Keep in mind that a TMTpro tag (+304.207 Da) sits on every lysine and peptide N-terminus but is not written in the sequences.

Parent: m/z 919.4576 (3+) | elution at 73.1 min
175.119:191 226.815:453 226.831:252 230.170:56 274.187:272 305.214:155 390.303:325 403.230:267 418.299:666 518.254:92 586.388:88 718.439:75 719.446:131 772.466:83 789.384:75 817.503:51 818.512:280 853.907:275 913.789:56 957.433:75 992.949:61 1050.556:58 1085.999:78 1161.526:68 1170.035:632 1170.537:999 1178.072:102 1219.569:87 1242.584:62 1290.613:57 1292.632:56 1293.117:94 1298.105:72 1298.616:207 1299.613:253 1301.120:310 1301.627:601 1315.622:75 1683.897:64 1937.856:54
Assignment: IPAWYDEAGNVYVGRNEDEVR, 90%
Monoisotopic mass: 2755.3526 Da | Precursor mass error: -0.6 ppm | Explained intensity: 58% | Bond coverage: 9 of 20 | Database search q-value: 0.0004 | Observed mass: 2755.351 Da
What each peak is: y1 (175.119), y2 (274.187), y3 (403.230), y4 (518.254), y14 2+ (789.384), y15 2+ (853.907), y17 2+ (992.949), y18 2+ (1085.999), y20 2+ (1170.035), b1 (418.299), b3 (586.388), b4 (772.466), b6 (1050.556), y8-NH3 (957.433), y10-NH3 (1219.569), y20-NH3 2+ (1161.526), a1 (390.303), precursor-NH3 3+ (913.789), whole tag (305.214), y20 2+ isotope (1170.537)

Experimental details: Enzyme used for proteolysis: trypsin. Run on Orbitrap Fusion Lumos.